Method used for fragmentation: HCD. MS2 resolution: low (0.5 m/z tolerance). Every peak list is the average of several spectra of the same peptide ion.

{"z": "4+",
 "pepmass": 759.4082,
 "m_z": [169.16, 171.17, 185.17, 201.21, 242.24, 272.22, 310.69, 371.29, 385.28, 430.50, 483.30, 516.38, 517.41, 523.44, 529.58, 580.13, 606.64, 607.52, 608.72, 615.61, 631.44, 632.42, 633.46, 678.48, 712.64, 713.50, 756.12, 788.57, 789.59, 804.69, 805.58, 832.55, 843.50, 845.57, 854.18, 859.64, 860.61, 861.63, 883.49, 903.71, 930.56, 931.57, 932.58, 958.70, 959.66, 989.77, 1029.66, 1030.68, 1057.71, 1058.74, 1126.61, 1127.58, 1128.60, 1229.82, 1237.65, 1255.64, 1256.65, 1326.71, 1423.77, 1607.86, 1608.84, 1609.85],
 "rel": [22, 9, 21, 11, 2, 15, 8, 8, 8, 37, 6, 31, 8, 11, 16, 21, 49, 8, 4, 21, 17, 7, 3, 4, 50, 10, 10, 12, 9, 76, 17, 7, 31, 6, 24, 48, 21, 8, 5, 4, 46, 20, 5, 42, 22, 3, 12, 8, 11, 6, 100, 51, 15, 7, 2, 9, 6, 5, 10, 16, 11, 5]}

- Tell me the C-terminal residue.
  R (arginine).

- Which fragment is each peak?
  516.38,y(4)
631.44,y(5)
843.50,y(7)
930.56,y(8)
1029.66,y(9)
1126.61,y(10)
1255.64,y(11)
1326.71,y(12)
1423.77,y(13)
712.64,y(13)++
756.12,y(14)++
1607.86,y(15)
804.69,y(15)++
854.18,y(16)++
903.71,y(17)++
989.77,y(19)++
523.44,b(5)
310.69,b(6)++
788.57,b(8)
859.64,b(9)
430.50,b(9)++
958.70,b(10)
1057.71,b(11)
529.58,b(11)++
580.13,b(12)++
1229.82,b(13)
615.61,b(13)++
1237.65,y(11)-H2O
242.24,a(2)
517.41,y(4) isotope
632.42,y(5) isotope
860.61,b(9) isotope
931.57,y(8) isotope
959.66,b(10) isotope
1030.68,y(9) isotope
1058.74,b(11) isotope
1127.58,y(10) isotope
1608.84,y(15) isotope

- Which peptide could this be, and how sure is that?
  RIPVGPPAAVVTAVVPSPAEPVSPDDGFHR - 0.99

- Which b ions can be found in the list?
  b5, b6, b8, b9, b10, b11, b12 and b13.

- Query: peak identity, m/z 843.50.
  The peak at m/z 843.50 comes from y(7), that is, the last 7 residues (PDDGFHR), charge 1+.

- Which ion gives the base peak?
  Peak at m/z 1126.61, assigned y(10): the last 10 residues (PVSPDDGFHR), charge 1+.